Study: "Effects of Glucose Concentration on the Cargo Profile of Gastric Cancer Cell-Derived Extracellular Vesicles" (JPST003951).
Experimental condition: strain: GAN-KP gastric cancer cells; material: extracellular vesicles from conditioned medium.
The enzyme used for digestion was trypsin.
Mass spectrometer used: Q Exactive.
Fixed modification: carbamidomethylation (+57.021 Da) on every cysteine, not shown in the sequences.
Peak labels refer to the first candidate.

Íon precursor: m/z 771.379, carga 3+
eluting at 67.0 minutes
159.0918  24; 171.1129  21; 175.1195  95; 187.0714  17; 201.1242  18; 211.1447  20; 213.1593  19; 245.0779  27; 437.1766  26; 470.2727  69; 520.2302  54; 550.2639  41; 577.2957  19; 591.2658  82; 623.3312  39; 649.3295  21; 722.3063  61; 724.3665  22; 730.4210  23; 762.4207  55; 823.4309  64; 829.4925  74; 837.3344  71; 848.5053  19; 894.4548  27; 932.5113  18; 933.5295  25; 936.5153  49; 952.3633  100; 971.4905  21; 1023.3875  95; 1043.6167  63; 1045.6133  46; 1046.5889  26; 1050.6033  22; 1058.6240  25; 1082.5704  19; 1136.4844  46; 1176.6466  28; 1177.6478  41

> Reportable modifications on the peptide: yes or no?
No, nothing to report.

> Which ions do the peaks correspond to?
171.1129 is b2 | 175.1195 is y1 | 187.0714 is AD internal | 211.1447 is IP internal | 213.1593 is IV internal | 437.1766 is PDSH internal | 520.2302 is y4 | 550.2639 is PDSHI internal | 591.2658 is y5 | 649.3295 is PDSHIV internal | 722.3063 is y6 | 837.3344 is y7 | 932.5113 is b9 | 952.3633 is y8 | 1023.3875 is y9 | 1045.6133 is b10 | 1136.4844 is y10 | 1176.6466 is b11

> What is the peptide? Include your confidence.
LGIPDSHIVLMLADDMACNAR (high, 99%)

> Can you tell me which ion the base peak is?
Assignment for m/z 952.3633: y8, i.e. the last 8 residues (DDMACNAR), charge 1+.

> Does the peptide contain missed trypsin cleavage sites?
No, none.

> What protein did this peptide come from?
GPI-anchor transamidase (Pigk, Q9CXY9), residues 75 to 95.

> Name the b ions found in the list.
b2, b9, b10 and b11.